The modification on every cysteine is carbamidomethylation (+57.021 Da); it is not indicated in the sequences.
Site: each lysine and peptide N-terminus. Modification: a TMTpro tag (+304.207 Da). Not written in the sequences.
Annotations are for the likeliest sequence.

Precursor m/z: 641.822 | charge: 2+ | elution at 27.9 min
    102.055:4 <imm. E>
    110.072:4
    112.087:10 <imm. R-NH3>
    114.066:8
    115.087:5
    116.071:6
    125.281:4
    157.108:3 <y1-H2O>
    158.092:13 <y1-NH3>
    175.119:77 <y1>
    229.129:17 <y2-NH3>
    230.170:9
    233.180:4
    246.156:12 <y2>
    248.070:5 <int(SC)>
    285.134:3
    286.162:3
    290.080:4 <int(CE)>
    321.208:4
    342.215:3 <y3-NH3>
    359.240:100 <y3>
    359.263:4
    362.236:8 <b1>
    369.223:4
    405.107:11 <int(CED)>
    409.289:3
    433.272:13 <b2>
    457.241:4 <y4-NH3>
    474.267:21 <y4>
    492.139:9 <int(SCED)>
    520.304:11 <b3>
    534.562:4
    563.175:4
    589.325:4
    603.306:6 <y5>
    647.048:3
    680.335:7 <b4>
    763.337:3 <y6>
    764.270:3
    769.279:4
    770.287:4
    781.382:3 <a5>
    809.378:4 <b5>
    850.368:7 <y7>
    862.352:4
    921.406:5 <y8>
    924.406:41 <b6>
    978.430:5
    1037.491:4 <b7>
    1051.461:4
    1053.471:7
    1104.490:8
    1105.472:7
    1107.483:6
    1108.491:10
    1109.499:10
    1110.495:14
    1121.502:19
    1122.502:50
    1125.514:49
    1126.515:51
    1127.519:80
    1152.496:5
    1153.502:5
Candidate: GASCEDIAR (0.99)
Formula: C45[13C]7H88N14[15N]2O19S; Theoretical neutral mass: 1281.6308 Da; Intensity explained: 49%; Protein: Dihydrolipoyl dehydrogenase, mitochondrial (DLD, P09622); Residues: 474-482; Peptide ends: one end was not made by the enzyme; Order not shown by the fragments: none

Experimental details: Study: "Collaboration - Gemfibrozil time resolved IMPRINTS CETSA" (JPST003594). Sample organism: Homo sapiens. Proteins were subjected to digestion with trypsin. Run on Q Exactive, fragmented with HCD.